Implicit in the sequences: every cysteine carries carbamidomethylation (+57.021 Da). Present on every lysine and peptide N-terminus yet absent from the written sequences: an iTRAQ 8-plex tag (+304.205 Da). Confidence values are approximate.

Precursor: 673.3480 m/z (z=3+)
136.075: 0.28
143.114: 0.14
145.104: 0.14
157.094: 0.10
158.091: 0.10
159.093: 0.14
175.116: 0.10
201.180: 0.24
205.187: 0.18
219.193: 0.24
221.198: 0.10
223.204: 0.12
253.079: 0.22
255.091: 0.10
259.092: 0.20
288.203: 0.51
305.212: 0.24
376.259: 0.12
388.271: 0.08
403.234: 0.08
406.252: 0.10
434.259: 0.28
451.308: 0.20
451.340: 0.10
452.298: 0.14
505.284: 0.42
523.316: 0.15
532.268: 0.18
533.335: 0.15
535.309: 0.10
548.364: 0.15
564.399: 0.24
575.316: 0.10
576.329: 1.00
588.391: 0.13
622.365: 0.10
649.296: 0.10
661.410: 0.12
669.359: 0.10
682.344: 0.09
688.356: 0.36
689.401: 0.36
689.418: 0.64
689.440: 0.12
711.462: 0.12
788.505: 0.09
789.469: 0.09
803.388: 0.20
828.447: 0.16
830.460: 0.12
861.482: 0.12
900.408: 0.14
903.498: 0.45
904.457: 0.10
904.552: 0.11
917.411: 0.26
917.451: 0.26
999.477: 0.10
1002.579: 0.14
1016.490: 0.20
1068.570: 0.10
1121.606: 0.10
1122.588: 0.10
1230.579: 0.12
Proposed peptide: EAALVDVVNDGVEDLR - high, 90%
Modifications: only the fixed ones
Formula: C79[13C]7H144N23[15N]O31
Calculated mass: 2017.0635 Da
Precursor error: -20.4 ppm
Backbone bonds with an ion: 14 of 15
Source protein: glutathione transferase (GSTP1, A0ABI7Z468)
Measured neutral mass: 2017.022 Da
Residues whose order the peaks leave open: G11-V12
Peak identities: 158.091 (y1-NH3), 175.116 (y1), 288.203 (y2), 305.212 (cleaved tag), 403.234 (y3), 434.259 (b1), 505.284 (b2), 532.268 (y4), 576.329 (b3), 688.356 (y6), 689.418 (b4), 803.388 (y7), 900.408 (y8-NH3), 903.498 (b6), 917.451 (y8), 999.477 (y9-NH3), 1002.579 (b7), 1016.490 (y9), 1230.579 (y11)

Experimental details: Source species: Felis catus. The digest was prepared with trypsin. The mass spectrometer used for acquisition was TripleTOF 5600.